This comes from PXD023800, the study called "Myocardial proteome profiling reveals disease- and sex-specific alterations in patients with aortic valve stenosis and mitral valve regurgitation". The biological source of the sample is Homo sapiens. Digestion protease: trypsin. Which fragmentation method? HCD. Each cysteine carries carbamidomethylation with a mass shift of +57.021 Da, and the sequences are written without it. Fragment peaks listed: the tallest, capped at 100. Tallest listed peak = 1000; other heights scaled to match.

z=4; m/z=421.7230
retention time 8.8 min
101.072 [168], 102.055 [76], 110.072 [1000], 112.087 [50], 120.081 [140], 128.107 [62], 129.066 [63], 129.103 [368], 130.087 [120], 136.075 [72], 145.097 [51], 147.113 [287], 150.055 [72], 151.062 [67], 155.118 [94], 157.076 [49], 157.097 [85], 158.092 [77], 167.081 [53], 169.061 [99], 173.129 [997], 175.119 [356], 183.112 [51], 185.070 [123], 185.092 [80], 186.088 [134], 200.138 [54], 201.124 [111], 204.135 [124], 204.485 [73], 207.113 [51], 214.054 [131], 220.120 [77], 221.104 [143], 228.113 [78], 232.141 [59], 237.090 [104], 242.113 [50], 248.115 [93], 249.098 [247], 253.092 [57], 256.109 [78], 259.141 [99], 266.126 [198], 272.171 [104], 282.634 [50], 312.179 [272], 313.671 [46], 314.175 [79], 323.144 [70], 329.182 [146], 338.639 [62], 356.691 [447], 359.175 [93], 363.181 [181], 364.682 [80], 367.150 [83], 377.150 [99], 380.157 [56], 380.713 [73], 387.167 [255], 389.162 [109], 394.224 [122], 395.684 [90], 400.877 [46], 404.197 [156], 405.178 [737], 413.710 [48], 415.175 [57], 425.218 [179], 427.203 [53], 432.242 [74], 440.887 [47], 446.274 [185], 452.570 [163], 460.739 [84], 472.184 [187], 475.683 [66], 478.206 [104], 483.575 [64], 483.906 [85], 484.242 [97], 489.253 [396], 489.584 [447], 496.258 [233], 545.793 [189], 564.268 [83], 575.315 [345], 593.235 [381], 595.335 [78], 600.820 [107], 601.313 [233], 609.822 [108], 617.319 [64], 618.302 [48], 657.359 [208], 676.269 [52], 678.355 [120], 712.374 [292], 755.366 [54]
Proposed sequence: TVQHQVAAHHEATVR
Confidence: confident
Mods: none | Chemical formula: C71H114N26O22 | Theoretical neutral mass: 1682.8601 Da | Precursor error: +1.7 ppm | Bond coverage: 11 of 14 | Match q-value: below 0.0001 | Protein match: Xin actin-binding repeat-containing protein 2 (XIRP2, A4UGR9) | Position in protein: 2904-2918 | Taxon: Homo sapiens | Stretches of unproven order: T1-V2, A12-V14
Fragment annotation:
m/z 101.072: Imm-Q
m/z 102.055: Imm-E
m/z 110.072: Imm-H
m/z 112.087: Imm-R-NH3
m/z 158.092: y1-NH3
m/z 173.129: a2
m/z 175.119: y1
m/z 183.112: b2-H2O
m/z 201.124: b2
m/z 329.182: b3
m/z 356.691: y6 2+
m/z 425.218: y7 2+
m/z 446.274: y4
m/z 452.570: y12 3+
m/z 460.739: y8 2+
m/z 496.258: y9 2+
m/z 545.793: y10 2+
m/z 575.315: y5
m/z 600.820: y11-H2O 2+
m/z 601.313: y11-NH3 2+
m/z 609.822: y11 2+
m/z 678.355: y12 2+
m/z 712.374: y6